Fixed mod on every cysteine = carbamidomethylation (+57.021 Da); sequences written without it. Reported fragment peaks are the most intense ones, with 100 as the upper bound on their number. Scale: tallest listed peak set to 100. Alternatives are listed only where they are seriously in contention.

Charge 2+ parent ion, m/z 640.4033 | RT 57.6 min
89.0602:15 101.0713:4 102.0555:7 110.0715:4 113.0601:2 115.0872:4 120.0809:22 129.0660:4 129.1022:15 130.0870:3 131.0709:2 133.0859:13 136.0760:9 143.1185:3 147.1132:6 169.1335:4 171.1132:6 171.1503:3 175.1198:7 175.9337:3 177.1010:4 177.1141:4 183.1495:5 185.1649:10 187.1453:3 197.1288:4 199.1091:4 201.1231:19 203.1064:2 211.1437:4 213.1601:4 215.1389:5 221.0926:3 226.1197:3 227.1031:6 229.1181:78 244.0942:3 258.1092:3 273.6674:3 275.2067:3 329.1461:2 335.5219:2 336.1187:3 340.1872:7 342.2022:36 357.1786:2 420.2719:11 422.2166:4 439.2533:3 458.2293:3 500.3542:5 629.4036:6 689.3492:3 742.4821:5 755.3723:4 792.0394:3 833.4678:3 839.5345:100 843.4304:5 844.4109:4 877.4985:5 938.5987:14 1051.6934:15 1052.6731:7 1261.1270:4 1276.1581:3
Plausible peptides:
  VEIVPLEVIIR	confident
Modifications: none
Formula: C60H106N14O16
Calculated monoisotopic mass: 1278.7911 Da
Mass error: +0.7 ppm
Intensity explained: 61%
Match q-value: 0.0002
Species: Anaerostipes caccae
Measured neutral mass: 1278.792 Da
Order not shown by the fragments: V1-E2, V8-I10
Peak labels: imm E 102.0555 | internal VP-CO 169.1335 | y1 175.1198 | internal PL-CO 183.1495 | internal IV-CO 185.1649 | internal VP 197.1288 | a2 201.1231 | internal PL 211.1437 | internal IV 213.1601 | b2 229.1181 | internal PLE 340.1872 | b3 342.2022 | y7^2 420.2719 | internal EIVP 439.2533 | y4 500.3542 | y5 629.4036 | y6 742.4821 | y7 839.5345 | y8 938.5987 | y9 1051.6934

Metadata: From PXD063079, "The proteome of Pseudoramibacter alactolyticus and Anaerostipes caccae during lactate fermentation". Species listed for the study: Anaerostipes caccae and Pseudoramibacter alactolyticus. Recorded for this sample: material: cells; time: mid-exponential phase. Enzymatic digestion was performed using trypsin. The spectra come from Q Exactive, and fragmentation was by HCD.